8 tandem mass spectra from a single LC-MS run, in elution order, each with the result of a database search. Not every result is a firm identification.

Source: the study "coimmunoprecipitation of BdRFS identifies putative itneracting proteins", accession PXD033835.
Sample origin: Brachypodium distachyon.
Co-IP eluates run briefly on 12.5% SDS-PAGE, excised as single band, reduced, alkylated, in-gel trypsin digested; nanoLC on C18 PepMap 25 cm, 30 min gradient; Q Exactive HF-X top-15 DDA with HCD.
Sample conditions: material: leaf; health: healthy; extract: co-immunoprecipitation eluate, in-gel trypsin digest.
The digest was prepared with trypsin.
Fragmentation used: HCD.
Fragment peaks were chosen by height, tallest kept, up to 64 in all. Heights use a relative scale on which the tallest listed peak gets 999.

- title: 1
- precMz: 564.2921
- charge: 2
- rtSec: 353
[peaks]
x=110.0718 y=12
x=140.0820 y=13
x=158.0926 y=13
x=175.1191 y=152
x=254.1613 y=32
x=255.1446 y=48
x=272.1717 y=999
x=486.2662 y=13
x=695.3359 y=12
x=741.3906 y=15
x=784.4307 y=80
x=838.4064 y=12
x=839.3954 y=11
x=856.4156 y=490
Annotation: {"158.0926": "y1-NH3", "175.1191": "y1", "254.1613": "y2-H2O", "255.1446": "y2-NH3", "272.1717": "y2", "486.2662": "internal-TIRD", "741.3906": "b7", "838.4064": "b8-H2O", "839.3954": "b8-NH3", "856.4156": "b8"}
Proposed peptides:
1) GSPETIRDPR (45%)
2) GSPETLRDPR (45%)
The sequence fits with Ile and with Leu.

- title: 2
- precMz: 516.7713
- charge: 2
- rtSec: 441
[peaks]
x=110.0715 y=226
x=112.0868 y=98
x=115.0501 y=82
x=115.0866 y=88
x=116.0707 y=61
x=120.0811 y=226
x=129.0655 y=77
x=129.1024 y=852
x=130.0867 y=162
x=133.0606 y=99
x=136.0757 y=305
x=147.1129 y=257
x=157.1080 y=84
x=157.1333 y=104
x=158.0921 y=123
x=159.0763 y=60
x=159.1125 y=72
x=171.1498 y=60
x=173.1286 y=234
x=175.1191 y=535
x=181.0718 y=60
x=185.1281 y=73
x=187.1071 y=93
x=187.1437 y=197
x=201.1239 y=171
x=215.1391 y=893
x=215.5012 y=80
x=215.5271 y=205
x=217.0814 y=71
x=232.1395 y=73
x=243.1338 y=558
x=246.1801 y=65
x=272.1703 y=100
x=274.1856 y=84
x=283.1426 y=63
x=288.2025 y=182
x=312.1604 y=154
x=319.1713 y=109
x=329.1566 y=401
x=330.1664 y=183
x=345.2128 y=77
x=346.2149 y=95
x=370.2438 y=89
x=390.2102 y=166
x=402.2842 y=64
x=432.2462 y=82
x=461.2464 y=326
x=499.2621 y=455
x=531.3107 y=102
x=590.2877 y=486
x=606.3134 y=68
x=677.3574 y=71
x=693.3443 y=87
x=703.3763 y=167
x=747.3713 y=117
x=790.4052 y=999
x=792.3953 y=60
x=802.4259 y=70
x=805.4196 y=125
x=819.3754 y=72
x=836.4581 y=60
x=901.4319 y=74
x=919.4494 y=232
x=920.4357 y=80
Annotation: {"112.0868": "R-NH3 immonium", "129.0655": "internal-AG", "157.1080": "y1-H2O", "158.0921": "y1-NH3", "173.1286": "internal-SI-CO", "175.1191": "y1", "201.1239": "internal-SI", "215.1391": "a2", "217.0814": "internal-ES", "243.1338": "b2", "319.1713": "y3", "330.1664": "b3", "390.2102": "y4", "461.2464": "y5", "590.2877": "y6", "703.3763": "y7", "790.4052": "y8", "901.4319": "y9-H2O", "919.4494": "y9"}
Proposed peptides:
1) IESIEAAGSR (99%)
Chemical formula: C42H73N13O17; From protein: BAH domain-containing protein (LOC100825334, I1H2Z1); Species: Brachypodium distachyon

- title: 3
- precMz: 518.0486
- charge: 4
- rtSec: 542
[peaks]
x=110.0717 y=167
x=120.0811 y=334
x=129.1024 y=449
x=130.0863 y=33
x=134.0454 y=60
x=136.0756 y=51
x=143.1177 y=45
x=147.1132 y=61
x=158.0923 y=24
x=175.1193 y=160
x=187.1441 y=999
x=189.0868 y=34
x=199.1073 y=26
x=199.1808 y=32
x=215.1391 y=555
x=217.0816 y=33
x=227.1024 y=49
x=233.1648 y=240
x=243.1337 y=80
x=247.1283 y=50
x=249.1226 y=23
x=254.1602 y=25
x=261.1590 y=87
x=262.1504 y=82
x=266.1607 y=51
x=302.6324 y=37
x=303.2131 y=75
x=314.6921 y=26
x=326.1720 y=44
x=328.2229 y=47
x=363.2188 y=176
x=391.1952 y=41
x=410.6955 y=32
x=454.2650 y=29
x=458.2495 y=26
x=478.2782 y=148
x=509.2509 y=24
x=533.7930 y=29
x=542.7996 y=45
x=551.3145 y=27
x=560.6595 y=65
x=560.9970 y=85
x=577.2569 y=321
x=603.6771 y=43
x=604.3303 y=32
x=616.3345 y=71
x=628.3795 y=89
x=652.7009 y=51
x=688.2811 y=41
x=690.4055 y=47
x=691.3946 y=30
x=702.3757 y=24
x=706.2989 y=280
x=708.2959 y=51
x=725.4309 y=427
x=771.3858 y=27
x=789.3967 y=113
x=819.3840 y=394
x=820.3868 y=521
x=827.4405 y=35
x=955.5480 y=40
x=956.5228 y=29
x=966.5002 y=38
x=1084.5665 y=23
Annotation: {"110.0717": "H immonium", "120.0811": "F immonium", "158.0923": "y1-NH3", "175.1193": "y1", "233.1648": "a2", "261.1590": "b2", "303.2131": "y2", "314.6921": "y5 2+", "326.1720": "internal-PVE", "363.2188": "y6 2+", "454.2650": "internal-PVEK", "551.3145": "y9-H2O 2+", "560.6595": "y14 3+", "560.9970": "y14 3+ M+1", "603.6771": "y15 3+", "628.3795": "y5", "652.7009": "y16 3+", "725.4309": "y6"}
Proposed peptides:
1) LFEPRPPLEHKPPVEKR (90%)
Chemical formula: C96H153N27O24; From protein: RRM domain-containing protein (LOC100822879, I1I596); Species: Brachypodium distachyon
Apparently also in the isolation window: TLLEGEESR (2+), giving b2 215.1391, y2 262.1504, b3 328.2229, y3 391.1952, y5 577.2569, y6 706.2989, y7 819.3840

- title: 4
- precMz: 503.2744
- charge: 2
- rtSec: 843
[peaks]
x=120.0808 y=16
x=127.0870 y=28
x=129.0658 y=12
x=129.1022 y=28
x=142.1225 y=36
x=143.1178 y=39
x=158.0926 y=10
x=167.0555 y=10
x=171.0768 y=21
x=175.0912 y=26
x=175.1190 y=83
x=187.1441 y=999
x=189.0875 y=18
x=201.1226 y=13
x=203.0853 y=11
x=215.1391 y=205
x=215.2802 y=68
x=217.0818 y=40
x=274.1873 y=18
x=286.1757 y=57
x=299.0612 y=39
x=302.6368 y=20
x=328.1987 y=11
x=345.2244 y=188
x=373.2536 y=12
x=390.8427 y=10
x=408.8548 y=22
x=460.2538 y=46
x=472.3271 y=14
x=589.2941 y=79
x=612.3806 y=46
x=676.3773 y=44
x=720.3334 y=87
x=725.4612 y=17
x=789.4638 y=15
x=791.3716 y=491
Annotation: {"158.0926": "y1-NH3", "175.1190": "y1", "189.0875": "a2", "217.0818": "b2", "274.1873": "y2", "373.2536": "y3", "472.3271": "y4", "612.3806": "y6-CH4SO", "676.3773": "y6", "725.4612": "y7-CH4SO", "789.4638": "y7"}
Proposed peptides:
1) TDIGM(+15.99)VVVR (90%)
Chemical formula: C42H76N12O14S; From protein: Small nuclear ribonucleoprotein G (LOC100828642, I1IRS8); Species: Brachypodium distachyon

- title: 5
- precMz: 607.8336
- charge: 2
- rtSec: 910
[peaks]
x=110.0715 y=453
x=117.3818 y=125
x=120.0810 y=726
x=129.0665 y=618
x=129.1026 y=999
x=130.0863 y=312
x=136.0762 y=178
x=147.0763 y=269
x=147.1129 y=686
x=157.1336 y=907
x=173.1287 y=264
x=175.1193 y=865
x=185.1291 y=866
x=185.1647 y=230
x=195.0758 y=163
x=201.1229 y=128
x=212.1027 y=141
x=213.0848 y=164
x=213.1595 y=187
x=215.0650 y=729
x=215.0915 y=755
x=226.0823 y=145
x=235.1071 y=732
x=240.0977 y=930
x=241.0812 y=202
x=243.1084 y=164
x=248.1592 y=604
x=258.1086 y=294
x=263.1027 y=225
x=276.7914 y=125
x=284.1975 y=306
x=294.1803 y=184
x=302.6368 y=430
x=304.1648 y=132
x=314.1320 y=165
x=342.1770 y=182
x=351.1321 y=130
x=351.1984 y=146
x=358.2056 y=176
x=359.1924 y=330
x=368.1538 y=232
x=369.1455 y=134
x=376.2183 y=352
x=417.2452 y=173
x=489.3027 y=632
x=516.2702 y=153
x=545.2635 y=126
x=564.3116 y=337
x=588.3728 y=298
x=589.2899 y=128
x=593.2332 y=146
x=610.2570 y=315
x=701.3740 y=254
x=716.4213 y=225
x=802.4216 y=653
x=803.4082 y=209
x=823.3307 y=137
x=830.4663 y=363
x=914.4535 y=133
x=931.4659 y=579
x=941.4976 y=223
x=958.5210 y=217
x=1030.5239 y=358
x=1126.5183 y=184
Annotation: {"110.0715": "H immonium", "120.0810": "F immonium", "157.1336": "a2", "175.1193": "y1", "185.1291": "b2", "284.1975": "b3", "304.1648": "y2", "417.2452": "y3", "564.3116": "y4", "701.3740": "y5", "802.4216": "y6", "931.4659": "y7", "1030.5239": "y8"}
Proposed peptides:
1) ALVETHFIER (99%)
Chemical formula: C55H87N15O16; From protein: Methylcrotonoyl-CoA carboxylase subunit alpha, mitochondrial (LOC100828042, I1IGN6); Species: Brachypodium distachyon

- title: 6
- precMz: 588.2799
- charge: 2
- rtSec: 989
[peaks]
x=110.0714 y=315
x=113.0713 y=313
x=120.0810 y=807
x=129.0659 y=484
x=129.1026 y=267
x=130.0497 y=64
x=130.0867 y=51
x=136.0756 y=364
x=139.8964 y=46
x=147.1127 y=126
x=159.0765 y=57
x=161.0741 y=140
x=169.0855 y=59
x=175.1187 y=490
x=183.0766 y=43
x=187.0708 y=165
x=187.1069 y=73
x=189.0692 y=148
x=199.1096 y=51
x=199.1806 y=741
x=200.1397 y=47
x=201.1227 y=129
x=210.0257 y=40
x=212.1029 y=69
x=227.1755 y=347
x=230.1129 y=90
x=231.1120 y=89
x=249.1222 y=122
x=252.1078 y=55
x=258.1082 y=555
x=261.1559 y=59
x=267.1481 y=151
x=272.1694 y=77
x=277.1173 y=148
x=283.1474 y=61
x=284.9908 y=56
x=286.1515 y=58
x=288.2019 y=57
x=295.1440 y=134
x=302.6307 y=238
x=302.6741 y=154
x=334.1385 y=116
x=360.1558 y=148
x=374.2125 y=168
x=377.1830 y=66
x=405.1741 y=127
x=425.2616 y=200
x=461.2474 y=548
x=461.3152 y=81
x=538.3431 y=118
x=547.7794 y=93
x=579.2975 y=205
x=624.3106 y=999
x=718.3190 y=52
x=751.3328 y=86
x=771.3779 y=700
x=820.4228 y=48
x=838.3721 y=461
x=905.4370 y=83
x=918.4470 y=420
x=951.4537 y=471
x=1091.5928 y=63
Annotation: {"120.0810": "F immonium", "129.0659": "b2", "136.0756": "Y immonium", "159.0765": "internal-SA", "175.1187": "y1", "187.0708": "internal-GE", "230.1129": "a3", "249.1222": "internal-EF-CO", "258.1082": "b3", "267.1481": "internal-FF-CO", "277.1173": "internal-EF", "286.1515": "y2-NH3", "295.1440": "internal-FF", "334.1385": "internal-GEF", "374.2125": "y3", "377.1830": "y6-H2O 2+", "405.1741": "b4", "461.2474": "y4", "624.3106": "y5", "771.3779": "y6", "918.4470": "y7"}
Proposed peptides:
1) AGEFFYSAQR (99%)
Chemical formula: C54H74N14O16; From protein: V-type proton ATPase subunit a (LOC100835973, I1H7E4); Species: Brachypodium distachyon

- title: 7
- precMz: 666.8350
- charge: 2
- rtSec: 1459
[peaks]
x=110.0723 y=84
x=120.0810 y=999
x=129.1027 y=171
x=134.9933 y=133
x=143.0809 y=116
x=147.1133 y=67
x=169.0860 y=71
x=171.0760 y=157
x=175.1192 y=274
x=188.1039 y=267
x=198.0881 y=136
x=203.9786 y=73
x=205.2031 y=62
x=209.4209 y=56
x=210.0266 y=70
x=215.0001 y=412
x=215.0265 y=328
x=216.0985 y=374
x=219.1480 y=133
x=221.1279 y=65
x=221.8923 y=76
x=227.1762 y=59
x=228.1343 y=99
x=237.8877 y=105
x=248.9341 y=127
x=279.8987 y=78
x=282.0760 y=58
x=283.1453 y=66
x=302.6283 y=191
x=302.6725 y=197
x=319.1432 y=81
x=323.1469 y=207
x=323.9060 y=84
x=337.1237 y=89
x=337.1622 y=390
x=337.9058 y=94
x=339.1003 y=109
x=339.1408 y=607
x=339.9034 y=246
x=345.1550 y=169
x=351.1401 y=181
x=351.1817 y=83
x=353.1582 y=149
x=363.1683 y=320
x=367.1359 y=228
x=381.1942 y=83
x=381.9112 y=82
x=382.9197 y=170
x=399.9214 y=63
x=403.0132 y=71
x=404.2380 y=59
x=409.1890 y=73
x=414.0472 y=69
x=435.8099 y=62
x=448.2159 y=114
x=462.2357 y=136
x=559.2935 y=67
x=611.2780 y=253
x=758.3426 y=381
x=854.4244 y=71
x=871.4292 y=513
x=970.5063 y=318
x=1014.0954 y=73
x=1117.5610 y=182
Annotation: {"120.0810": "F immonium", "175.1192": "y1", "188.1039": "a2", "198.0881": "b2-H2O", "216.0985": "b2", "345.1550": "b3-H2O", "363.1683": "b3", "448.2159": "y4", "462.2357": "b4", "559.2935": "y9 2+", "611.2780": "y5", "758.3426": "y6", "871.4292": "y7", "970.5063": "y8", "1117.5610": "y9"}
Proposed peptides:
1) NTFVIFYSGER (99%)
Chemical formula: C62H89N15O18; From protein: V-type proton ATPase subunit a (LOC100835973, I1H7E4); Species: Brachypodium distachyon

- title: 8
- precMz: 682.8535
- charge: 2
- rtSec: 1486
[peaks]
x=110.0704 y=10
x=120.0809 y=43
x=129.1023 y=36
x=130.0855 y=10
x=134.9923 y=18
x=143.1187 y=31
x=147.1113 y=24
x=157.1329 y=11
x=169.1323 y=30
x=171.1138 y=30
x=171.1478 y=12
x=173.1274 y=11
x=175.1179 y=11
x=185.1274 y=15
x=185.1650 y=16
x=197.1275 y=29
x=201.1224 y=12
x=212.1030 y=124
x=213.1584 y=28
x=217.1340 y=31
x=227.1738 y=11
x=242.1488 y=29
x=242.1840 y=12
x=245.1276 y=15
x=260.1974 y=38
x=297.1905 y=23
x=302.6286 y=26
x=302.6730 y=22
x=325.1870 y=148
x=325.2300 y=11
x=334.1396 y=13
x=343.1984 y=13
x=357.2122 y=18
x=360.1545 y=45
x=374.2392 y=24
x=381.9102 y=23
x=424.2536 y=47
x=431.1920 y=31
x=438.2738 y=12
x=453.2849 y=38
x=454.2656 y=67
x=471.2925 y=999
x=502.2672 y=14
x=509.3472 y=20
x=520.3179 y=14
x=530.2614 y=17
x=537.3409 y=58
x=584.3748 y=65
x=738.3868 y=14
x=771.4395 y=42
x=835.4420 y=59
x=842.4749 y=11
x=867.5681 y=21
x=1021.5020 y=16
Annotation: {"120.0809": "F immonium", "129.1023": "y1-H2O", "130.0855": "y1-NH3", "147.1113": "y1", "169.1323": "a2", "197.1275": "b2", "502.2672": "a5", "530.2614": "b5", "738.3868": "y6", "771.4395": "y7-CH4SO", "835.4420": "y7", "842.4749": "y8-CH4SO", "1021.5020": "y9"}
Proposed peptides:
1) VPFDAPPLSM(+15.99)FK (90%)
Chemical formula: C65H97N13O17S; From protein: Fungal lipase-type domain-containing protein (LOC100843563, I1HLP5); Species: Brachypodium distachyon